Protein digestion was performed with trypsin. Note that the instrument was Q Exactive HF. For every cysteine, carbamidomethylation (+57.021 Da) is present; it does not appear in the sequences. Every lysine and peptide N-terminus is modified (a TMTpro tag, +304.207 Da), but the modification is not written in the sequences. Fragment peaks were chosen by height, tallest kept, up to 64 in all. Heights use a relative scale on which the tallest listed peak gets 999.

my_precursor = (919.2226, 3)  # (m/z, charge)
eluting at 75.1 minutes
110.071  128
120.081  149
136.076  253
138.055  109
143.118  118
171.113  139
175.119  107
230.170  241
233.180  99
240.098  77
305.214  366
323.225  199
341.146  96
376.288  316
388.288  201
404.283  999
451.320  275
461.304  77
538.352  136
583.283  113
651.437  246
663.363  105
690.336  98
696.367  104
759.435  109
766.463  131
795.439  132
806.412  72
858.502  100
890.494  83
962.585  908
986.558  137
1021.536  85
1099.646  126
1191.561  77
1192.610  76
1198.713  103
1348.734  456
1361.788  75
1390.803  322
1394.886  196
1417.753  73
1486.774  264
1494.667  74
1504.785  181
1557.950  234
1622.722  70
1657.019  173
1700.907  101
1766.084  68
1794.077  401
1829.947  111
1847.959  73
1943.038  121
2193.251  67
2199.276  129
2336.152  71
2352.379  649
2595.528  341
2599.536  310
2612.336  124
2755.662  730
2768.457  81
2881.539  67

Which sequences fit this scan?
VPGGGSVQIVYKPVDLSK
Match confidence: firm, 99%
Alternative assignments: none

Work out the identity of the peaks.
imm Y: 136.076
whole tag: 305.214
a(1): 376.288
b(1): 404.283
y(1): 451.320
y(2): 538.352
y(3): 651.437
b(6): 759.435
y(4): 766.463
b(7): 858.502
y(6): 962.585
b(8): 986.558
b(9): 1099.646
b(10): 1198.713
b(11): 1361.788
y(7): 1394.886
y(8): 1557.950
y(9): 1657.019
a(12): 1766.084
b(12): 1794.077
y(17): 2352.379
prec: 2755.662

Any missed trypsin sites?
None present.

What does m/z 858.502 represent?
At m/z 858.502: b(7), corresponding to the first 7 residues (VPGGGSV), charge 1+.

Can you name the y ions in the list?
y1, y2, y3, y4, y6, y7, y8, y9 and y17.